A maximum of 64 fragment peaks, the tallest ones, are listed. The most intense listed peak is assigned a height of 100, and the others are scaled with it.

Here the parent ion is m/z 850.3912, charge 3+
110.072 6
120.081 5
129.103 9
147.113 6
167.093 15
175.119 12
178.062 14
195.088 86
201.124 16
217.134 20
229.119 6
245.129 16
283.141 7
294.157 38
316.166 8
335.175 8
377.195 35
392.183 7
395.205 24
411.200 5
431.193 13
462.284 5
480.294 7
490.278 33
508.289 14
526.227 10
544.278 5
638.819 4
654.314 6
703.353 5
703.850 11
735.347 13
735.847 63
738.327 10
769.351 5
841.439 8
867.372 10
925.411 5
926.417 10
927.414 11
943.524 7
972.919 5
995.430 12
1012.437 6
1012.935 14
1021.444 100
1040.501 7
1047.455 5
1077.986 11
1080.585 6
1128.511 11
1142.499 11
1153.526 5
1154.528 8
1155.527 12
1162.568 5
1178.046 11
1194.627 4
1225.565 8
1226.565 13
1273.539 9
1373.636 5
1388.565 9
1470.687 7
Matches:
* GHVTIPGQQDKDMFQETMEAMR	firm, 99%
Elemental formula: C106H169N31O36S3
Calculated monoisotopic mass: 2548.1509 Da
Explained intensity: 61%
Protein: Myosin-9 (MYH9, P35579)
Position in protein: 306-327
Taxon: Homo sapiens
Order taken from the database: G1-H2, G7-K11, T17-E19, A20-M21
Assignments:
H immonium: 110.072
F immonium: 120.081
a2: 167.093
y1: 175.119
b2: 195.088
int(VT): 201.124
int(PGQ): 283.141
b3: 294.157
y3: 377.195
b4: 395.205
int(PGQQ): 411.200
a5: 480.294
b5-18: 490.278
b5: 508.289
int(PGQQD): 526.227
b12^2: 638.819
y6: 738.327
y7: 867.372
y16^2: 972.919
y8: 995.430
y17-18^2: 1012.437
y17-17^2: 1012.935
y17^2: 1021.444
y18^2: 1077.986
y19^2: 1128.511
y9: 1142.499
y20^2: 1178.046
y10: 1273.539
y11: 1388.565
Likely also present: EVPFADLSNM(+15.99)EIGMK, 2+, precursor 848.90. Ions: y1 147.113, b2 229.119, y3 335.175, b5 544.278, y8 925.411, y10 1153.526

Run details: organism=Homo sapiens. Experimental condition: material: kidney tissue; method: LC-MS/MS, Q Exactive HF. Fragmentation mode: HCD.